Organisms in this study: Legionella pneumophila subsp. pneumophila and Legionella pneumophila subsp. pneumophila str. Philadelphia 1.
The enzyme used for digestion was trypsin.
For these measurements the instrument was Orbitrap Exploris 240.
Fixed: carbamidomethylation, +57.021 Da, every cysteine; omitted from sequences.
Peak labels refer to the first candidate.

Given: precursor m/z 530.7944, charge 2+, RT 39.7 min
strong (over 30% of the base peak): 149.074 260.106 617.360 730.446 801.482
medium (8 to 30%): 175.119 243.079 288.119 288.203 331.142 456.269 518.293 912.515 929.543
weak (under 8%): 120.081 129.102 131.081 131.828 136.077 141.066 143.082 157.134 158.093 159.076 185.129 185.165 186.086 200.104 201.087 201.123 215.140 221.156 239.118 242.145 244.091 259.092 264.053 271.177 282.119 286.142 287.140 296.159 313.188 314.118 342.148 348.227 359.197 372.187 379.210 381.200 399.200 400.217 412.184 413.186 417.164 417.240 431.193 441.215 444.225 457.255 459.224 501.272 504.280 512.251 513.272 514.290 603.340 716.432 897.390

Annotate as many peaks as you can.
175.12 y1 | 288.20 y2 | 504.28 y4 | 617.36 y5 | 730.45 y6 | 801.48 y7 | 929.54 y8 | 260.11 b2 | 331.14 b3 | 444.23 b4 | 158.09 y1-NH3 | 271.18 y2-NH3 | 912.52 y8-NH3 | 456.27 y8-H2O^2+ | 243.08 b2-NH3 | 314.12 b3-NH3 | 157.13 AL-CO internal | 185.13 AL internal | 200.10 QA internal | 215.14 IT internal | 313.19 QAL internal

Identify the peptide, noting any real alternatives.
MQALITDLR
Confidence in the match: confident, 99%

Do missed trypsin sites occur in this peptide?
No site was missed.